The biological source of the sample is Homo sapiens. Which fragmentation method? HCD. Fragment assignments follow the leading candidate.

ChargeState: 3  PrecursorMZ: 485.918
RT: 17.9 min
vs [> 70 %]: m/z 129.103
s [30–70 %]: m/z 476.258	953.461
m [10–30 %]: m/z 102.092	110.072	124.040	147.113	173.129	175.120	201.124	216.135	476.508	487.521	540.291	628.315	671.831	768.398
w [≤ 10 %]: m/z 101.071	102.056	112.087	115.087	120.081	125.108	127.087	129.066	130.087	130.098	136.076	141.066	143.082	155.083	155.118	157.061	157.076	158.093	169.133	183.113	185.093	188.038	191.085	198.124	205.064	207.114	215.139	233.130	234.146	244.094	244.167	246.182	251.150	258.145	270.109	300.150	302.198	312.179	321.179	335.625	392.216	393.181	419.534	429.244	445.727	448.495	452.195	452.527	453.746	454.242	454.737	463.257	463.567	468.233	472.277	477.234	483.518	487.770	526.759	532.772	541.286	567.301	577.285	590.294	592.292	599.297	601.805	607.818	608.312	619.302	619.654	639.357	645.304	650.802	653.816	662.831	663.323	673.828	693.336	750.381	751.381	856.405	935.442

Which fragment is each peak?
[(102.056, "immonium E"), (129.103, "y(1)-H2O"), (130.087, "y(1)-NH3"), (136.076, "immonium Y"), (147.113, "y(1)"), (173.129, "a(2)"), (183.113, "b(2)-H2O"), (201.124, "b(2)"), (216.135, "y(2)-H2O"), (234.146, "y(2)"), (321.179, "y(3)"), (392.216, "y(4)"), (463.257, "y(5)"), (468.233, "y(9)-H2O++"), (477.234, "y(9)++"), (532.772, "b(10)++"), (541.286, "y(10)++"), (592.292, "y(6)"), (619.302, "y(12)-H2O++"), (628.315, "y(12)++"), (662.831, "y(13)-H2O++"), (663.323, "y(13)-NH3++"), (671.831, "y(13)++"), (693.336, "y(7)"), (856.405, "y(8)"), (935.442, "y(9)-H2O"), (953.461, "y(9)")]

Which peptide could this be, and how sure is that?
LSSSKPYTEAASSK, 0.99

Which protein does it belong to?
Unhealthy ribosome biogenesis protein 2 homolog (URB2, Q14146), residues 1030 to 1043.